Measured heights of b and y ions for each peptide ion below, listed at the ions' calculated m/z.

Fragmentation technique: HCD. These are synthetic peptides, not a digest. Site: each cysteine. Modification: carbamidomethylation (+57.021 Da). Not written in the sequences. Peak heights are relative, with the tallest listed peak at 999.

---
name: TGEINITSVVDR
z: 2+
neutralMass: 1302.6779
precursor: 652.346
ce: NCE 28
mz: [159.076, 175.119, 288.119, 290.146, 389.214, 401.203, 488.283, 515.246, 575.315, 628.330, 676.362, 789.446, 903.489, 1016.573, 1145.616]
relInt: [261, 508, 757, 146, 243, 142, 148, 139, 379, 133, 999, 315, 939, 578, 63]
ann: ["b2", "y1", "b3", "y2", "y3", "b4", "y4", "b5", "y5", "b6", "y6", "y7", "y8", "y9", "y10"]

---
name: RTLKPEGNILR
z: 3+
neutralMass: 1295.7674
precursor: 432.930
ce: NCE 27
mz: [175.119, 250.171, 258.156, 288.203, 298.698, 363.219, 371.240, 391.730, 399.727, 401.287, 448.751, 463.775, 499.335, 505.293, 515.330, 561.835, 570.840, 572.352, 701.394, 798.447]
relInt: [303, 16, 44, 102, 195, 161, 409, 62, 987, 140, 59, 41, 999, 104, 98, 40, 46, 855, 461, 514]
ann: ["y1", "b4 2+", "b2", "y2", "b5 2+", "b6 2+", "b3", "b7 2+", "y7 2+", "y3", "b8 2+", "y8 2+", "b4", "b9 2+", "y4", "b10 2+", "y10 2+", "y5", "y6", "y7"]

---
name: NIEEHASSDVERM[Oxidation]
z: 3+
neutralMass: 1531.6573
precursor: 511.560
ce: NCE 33
mz: [166.053, 228.134, 275.636, 312.143, 322.154, 333.150, 347.661, 357.177, 376.666, 451.197, 524.230, 550.265, 588.751, 606.262, 653.272, 665.292, 694.315, 709.814, 752.324, 839.356, 910.393, 983.406, 1047.452]
relInt: [320, 296, 150, 28, 261, 23, 15, 21, 37, 999, 849, 600, 254, 24, 910, 393, 28, 197, 384, 641, 490, 55, 48]
ann: ["y1", "b2", "y4 2+", "b5 2+", "y2", "y5 2+", "b6 2+", "b3", "y6 2+", "y3", "y9 2+", "y4", "y10 2+", "b11 2+", "y11 2+", "y5", "b6", "y12 2+", "y6", "y7", "y8", "b9", "y9"]